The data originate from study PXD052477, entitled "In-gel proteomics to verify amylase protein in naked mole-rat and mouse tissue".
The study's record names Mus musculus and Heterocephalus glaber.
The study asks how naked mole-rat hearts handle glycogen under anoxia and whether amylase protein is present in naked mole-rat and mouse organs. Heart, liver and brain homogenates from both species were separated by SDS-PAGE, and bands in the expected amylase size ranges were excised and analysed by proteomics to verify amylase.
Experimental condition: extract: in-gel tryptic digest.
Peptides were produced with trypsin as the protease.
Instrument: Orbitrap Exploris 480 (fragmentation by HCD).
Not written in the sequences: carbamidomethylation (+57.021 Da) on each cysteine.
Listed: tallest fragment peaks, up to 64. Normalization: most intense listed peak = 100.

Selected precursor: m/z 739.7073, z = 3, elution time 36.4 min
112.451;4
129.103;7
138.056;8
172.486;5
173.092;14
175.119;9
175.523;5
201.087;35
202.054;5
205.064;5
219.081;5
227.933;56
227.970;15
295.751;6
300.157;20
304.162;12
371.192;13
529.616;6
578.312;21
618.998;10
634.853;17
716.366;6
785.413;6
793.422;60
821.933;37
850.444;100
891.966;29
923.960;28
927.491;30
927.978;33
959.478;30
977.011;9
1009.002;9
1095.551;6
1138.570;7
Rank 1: AEVAM[Oxidation]GGPGYLGPTTPLREER
Posterior probability: 0.99
Modified residues: oxidation on M5
Chemical formula: C95H153N27O32S
Cleavages seen: 10 of 20
Taxon: Heterocephalus glaber
Measured neutral mass: 2216.100 Da
Stretches of unproven order: A1-E2, P8-Y10, G12-E19
Matched peaks:
a2	173.092
y1	175.119
b2	201.087
internal M[Oxidation]G	205.064
internal AM[Oxidation]	219.081
b3	300.157
y2	304.162
b4	371.192
y10++	578.312
y11++	634.853
y14++	793.422
y15++	821.933
y16++	850.444
y17-CH4SO++	891.966
y17++	923.960
y18++	959.478